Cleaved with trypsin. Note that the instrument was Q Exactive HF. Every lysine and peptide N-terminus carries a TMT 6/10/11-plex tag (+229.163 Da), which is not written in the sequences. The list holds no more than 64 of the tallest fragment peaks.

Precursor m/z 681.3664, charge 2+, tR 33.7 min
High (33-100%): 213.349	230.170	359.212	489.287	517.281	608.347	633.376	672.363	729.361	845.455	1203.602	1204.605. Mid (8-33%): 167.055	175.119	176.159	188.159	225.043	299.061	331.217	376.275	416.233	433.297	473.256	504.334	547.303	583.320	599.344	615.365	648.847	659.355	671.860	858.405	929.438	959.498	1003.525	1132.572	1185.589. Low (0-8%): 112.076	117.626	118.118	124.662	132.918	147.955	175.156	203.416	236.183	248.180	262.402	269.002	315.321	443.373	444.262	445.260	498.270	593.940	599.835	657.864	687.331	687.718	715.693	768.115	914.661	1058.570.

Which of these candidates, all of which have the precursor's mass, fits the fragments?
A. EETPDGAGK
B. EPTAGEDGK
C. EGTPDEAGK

Choice C, EGTPDEAGK.

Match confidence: firm
Peak labels: 230.17: whole tag, 331.22: a1, 359.21: b1, 376.28: y1, 416.23: b2, 433.30: y2, 489.29: a3, 504.33: y3, 517.28: b3, 615.37: y4-H2O, 633.38: y4, 672.36: parent-H2O++, 729.36: b5, 845.46: y6, 858.41: b6, 929.44: b7, 1003.53: y8